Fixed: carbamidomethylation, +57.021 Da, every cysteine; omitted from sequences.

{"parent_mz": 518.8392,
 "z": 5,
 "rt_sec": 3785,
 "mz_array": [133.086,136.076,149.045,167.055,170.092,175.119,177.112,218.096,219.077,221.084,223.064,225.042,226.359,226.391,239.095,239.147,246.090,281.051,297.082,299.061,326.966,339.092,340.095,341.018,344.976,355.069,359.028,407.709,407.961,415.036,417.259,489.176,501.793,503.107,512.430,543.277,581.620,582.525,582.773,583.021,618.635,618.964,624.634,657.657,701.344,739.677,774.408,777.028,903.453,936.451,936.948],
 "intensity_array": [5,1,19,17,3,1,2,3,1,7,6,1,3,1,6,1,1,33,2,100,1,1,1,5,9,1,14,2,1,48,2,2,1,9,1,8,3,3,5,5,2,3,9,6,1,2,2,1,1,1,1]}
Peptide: NMQDMVEDYRNKYEDEINKR, very likely
Mods: none | Monoisotopic mass: 2589.1588 Da | Mass error: +0.3 ppm | Share of listed intensity explained: 12% | Cleavages seen: 11 of 19 | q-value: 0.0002 | Protein match: Keratin, type II cytoskeletal 1 (KRT1, P04264) | Residues: 258-277 | Species: Homo sapiens | Neutral mass: 2589.160 Da | Order taken from the database: N1-M2, Y9-Y13, D15-I17, N18-K19
Peak identities: [(175.119, "y(1)"), (417.259, "y(3)"), (774.408, "y(6)"), (903.453, "y(7)"), (543.277, "y(12)^3"), (581.620, "y(13)^3"), (936.451, "y(14)^2"), (624.634, "y(14)^3"), (657.657, "y(15)^3"), (701.344, "y(16)^3"), (739.677, "y(17)^3"), (246.090, "b(2)"), (489.176, "b(4)"), (218.096, "a(2)"), (136.076, "immonium Y"), (936.948, "y(14)^2 13C")]

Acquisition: Sample source (organism): Homo sapiens. Sample conditions: strain: HUVEC; material: endothelial cell lysate; extract: EZH2 immunoprecipitate. Proteins were cut into peptides with trypsin. The measurements used Orbitrap Exploris 240 as the mass spectrometer and HCD for fragmentation.